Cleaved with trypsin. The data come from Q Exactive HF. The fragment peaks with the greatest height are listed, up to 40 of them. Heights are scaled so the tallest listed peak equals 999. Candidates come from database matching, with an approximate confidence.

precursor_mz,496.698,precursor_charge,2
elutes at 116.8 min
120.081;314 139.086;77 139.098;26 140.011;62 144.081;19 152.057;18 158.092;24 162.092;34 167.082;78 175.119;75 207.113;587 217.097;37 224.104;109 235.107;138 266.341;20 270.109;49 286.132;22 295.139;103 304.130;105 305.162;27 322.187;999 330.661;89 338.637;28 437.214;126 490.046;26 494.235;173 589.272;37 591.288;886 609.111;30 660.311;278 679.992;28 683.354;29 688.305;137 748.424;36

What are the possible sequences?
{"SFS[+79.9663]PGDFR": "99%"}

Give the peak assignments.
120.081,imm(F)
158.092,y1-NH3
175.119,y1
207.113,a2
217.097,b2-H2O
235.107,b2
270.109,int PGD
304.130,b3-H3PO4
305.162,y2-NH3
322.187,y2
330.661,y6-H3PO4++
437.214,y3
494.235,y4
591.288,y5
660.311,y6-H3PO4

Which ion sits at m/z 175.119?
m/z 175.119 = y1; the last residue (R), charge 1+.